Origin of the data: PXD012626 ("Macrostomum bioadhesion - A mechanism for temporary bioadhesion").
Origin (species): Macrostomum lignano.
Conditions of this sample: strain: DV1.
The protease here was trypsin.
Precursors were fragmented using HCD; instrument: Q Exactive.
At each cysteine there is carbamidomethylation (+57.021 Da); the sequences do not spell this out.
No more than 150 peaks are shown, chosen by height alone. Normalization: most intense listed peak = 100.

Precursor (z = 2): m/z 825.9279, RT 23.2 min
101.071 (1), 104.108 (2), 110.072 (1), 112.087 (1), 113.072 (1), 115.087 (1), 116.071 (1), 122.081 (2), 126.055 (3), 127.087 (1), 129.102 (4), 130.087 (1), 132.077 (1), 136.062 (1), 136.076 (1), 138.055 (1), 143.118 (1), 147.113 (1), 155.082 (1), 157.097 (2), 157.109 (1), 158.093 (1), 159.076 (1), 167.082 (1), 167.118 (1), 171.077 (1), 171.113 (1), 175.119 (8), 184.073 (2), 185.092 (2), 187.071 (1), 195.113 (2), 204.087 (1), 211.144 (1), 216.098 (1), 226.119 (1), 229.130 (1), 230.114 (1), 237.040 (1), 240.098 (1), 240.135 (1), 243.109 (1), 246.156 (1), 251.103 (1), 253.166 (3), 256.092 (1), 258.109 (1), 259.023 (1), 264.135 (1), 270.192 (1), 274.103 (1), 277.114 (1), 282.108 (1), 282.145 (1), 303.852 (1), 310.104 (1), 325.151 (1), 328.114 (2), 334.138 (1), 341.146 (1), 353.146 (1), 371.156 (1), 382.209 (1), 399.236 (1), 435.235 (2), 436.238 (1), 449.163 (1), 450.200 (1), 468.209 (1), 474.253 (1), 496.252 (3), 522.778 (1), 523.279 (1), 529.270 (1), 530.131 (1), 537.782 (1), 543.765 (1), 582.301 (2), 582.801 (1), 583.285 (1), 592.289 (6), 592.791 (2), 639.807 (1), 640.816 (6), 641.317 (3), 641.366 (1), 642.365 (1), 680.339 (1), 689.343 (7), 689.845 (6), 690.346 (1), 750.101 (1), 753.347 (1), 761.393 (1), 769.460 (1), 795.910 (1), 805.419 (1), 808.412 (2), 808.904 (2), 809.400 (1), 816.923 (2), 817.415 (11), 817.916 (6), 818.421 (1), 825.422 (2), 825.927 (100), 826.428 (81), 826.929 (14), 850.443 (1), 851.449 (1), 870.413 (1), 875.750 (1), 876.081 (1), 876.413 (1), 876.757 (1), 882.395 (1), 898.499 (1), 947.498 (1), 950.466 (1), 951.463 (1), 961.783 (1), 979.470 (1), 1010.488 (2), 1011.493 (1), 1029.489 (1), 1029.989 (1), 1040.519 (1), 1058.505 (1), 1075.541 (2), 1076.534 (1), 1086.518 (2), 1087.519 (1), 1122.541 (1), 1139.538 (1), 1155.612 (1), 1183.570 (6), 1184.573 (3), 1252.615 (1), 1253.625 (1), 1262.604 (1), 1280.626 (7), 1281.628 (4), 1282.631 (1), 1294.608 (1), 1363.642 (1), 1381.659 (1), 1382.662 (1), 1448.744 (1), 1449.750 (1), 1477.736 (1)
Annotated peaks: 175.12 -> y1 +R, 246.16 -> y2 +A, 496.25 -> y4 +SY, 753.35 -> y6 +QE, 882.40 -> y7 +E, 1010.49 -> y8 +K, 1139.54 -> y9 +E, 1252.62 -> y10 +L, 1381.66 -> y11 +E, 270.19 -> b2 +LR, 399.24 -> b3 +E, 641.37 -> b5 +LE, 769.46 -> b6 +K, 898.50 -> b7 +E, 1155.61 -> b9 +QE, 157.11 -> y1-H2O, 158.09 -> y1-NH3, 229.13 -> y2-NH3, 1363.64 -> y11-H2O, 253.17 -> b2-NH3, 382.21 -> b3-NH3, 816.92 -> precursor-H2O(2+), 817.42 -> precursor-NH3(2+), 825.93 -> precursor(2+), 101.07 -> immonium Q, 112.09 -> immonium R-NH3, 136.08 -> immonium Y, 642.37 -> b5+i, 817.92 -> precursor-NH3(2+)+i, 818.42 -> precursor-NH3(2+)+2i, 826.43 -> precursor(2+)+i, 826.93 -> precursor(2+)+2i, 1011.49 -> y8+i, 1253.63 -> y10+i, 1382.66 -> y11+i
Call: LRELEKEQESYAR
Probability: 99%
Next best: nothing close
Modifications: none | Formula: C70H115N21O25 | Theoretical neutral mass: 1649.8373 Da | Cleavages seen: 9 of 12 | Measured neutral mass: 1649.841 Da | Order taken from the database: L1-R2, Q8-E9, S10-Y11